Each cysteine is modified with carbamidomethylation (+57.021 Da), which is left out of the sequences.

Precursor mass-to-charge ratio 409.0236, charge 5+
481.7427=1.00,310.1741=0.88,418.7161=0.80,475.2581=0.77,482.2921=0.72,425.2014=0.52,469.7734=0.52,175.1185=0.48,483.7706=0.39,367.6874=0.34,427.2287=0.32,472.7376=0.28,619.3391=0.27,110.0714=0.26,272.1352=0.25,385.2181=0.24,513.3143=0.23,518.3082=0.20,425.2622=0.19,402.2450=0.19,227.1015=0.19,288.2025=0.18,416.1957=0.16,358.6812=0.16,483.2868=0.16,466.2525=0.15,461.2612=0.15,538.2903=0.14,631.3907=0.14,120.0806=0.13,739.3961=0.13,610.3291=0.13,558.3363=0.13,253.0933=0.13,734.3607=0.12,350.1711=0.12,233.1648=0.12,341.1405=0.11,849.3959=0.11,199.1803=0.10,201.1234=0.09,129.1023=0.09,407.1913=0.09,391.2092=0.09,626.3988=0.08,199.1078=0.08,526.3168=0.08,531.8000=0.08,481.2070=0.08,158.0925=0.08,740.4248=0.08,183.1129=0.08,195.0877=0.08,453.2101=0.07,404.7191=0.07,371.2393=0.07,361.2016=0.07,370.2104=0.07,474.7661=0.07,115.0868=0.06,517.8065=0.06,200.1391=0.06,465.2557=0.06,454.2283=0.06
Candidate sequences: {"RDLKPENILLDDHGHIR": 0.99}
Modified residues: none; Calculated monoisotopic mass: 2040.0865 Da; Share of listed intensity explained: 68%; Backbone bonds with an ion: 13 of 16; Taxon: Homo sapiens
Fragment assignments:
Imm-H 110.07
y1-17 158.09
y1 175.12
int. HG 195.09
int. PE-28 199.11
int. PE 227.10
int. DH 253.09
b2 272.14
y2 288.20
y5(2+) 310.17
y6-18(2+) 358.68
b6-18(2+) 361.20
y6(2+) 367.69
b6(2+) 370.21
b3 385.22
y7-18(2+) 416.20
b7-17(2+) 418.72
y7(2+) 425.20
y3 425.26
b7(2+) 427.23
int. PENI 454.23
y4-17 465.26
y8-18(2+) 472.74
b8-18(2+) 474.77
b8-17(2+) 475.26
y8(2+) 481.74
b8(2+) 483.77
b4 513.31
b9-17(2+) 531.80
y9(2+) 538.29
y5 619.34
y6 734.36
y7 849.40

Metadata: In terms of species, the sample is from Homo sapiens. Fragmentation was carried out by HCD.